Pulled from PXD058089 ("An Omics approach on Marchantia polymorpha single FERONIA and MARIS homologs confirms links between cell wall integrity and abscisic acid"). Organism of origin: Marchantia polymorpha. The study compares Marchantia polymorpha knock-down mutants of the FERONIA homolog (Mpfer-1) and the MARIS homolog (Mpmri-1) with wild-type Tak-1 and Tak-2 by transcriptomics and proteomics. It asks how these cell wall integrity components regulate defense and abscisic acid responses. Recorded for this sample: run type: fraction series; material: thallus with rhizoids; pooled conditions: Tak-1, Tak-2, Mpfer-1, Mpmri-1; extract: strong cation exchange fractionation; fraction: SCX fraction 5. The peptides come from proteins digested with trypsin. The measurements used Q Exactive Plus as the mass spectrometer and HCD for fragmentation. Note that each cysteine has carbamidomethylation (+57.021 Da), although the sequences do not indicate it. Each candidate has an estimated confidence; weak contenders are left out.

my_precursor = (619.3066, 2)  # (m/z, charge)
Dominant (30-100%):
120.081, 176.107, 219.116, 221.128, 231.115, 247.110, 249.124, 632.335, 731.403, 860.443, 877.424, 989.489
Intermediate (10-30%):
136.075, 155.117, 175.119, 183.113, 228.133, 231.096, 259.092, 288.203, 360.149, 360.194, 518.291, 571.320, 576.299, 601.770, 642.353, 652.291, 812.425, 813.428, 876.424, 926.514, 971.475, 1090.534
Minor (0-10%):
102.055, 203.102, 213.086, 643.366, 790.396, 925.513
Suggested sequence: FTEEVNTEIR - 99%
PTMs: none | Molecular formula: C53H84N14O20 | Calculated monoisotopic mass: 1236.5986 Da | Mass error: +0.0 ppm | Explained intensity: 58% | Bond coverage: 8 of 9 | Protein's organism: Marchantia polymorpha | Neutral mass: 1236.599 Da
Peak assignments: 175.119 (y1); 288.203 (y2); 518.291 (y4); 632.335 (y5); 731.403 (y6); 860.443 (y7); 989.489 (y8); 1090.534 (y9); 249.124 (b2); 971.475 (y8-18); 231.115 (b2-18); 221.128 (a2); 203.102 (TE-28 internal); 213.086 (TE-18 internal); 231.096 (TE internal); 259.092 (EE internal); 102.055 (E immonium); 120.081 (F immonium)